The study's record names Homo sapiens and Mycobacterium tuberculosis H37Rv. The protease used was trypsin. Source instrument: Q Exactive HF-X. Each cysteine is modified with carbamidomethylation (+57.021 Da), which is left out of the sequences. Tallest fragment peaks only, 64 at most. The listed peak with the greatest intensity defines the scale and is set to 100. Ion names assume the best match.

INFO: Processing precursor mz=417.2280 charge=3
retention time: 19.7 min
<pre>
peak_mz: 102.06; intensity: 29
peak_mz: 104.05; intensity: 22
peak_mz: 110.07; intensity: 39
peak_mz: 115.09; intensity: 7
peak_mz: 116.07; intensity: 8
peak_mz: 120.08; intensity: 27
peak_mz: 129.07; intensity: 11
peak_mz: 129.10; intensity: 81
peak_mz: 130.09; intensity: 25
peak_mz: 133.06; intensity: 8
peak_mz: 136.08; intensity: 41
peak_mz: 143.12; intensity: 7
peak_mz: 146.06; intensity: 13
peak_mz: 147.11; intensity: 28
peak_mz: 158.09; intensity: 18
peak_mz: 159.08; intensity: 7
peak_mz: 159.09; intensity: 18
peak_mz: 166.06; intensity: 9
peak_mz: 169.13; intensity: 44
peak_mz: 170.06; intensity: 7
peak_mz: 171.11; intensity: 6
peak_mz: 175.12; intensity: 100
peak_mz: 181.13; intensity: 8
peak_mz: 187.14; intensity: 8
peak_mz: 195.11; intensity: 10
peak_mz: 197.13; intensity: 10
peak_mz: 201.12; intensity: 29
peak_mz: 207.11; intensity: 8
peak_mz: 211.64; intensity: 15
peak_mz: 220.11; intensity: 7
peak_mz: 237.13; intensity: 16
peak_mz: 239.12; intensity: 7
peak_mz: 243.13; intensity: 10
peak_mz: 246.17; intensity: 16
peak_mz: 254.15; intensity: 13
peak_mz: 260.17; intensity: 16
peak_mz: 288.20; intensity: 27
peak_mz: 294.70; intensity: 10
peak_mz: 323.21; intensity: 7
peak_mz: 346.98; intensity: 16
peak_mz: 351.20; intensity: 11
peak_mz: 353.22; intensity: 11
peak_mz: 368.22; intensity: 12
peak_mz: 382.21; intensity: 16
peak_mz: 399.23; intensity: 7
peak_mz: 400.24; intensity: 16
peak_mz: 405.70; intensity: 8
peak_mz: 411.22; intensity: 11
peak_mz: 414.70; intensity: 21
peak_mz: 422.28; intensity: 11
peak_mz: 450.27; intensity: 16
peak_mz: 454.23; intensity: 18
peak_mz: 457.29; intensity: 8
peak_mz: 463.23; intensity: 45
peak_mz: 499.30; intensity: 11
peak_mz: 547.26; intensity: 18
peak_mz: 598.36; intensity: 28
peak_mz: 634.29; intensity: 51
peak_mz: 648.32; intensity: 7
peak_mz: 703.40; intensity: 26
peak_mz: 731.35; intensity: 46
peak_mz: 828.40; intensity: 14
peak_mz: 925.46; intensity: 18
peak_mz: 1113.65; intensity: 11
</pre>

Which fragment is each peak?
imm E at 102.06; y1-NH3 at 158.09; imm W at 159.09; a2 at 169.13; y1 at 175.12; internal-PP at 195.11; b2 at 197.13; b4(2+) at 211.64; b5(2+) at 260.17; internal-KPP at 323.21; y7-H2O(2+) at 405.70; p-H2O(3+) at 411.22; y7(2+) at 414.70; b4 at 422.28; y8-H2O(2+) at 454.23; y8(2+) at 463.23; y4 at 547.26; y5 at 634.29; y6 at 731.35; y7 at 828.40; y8 at 925.46

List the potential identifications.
{"PVKPPPSEGWR": "very high, 99%"}

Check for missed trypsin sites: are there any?
No missed sites.

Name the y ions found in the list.
y1, y4, y5, y6, y7 and y8.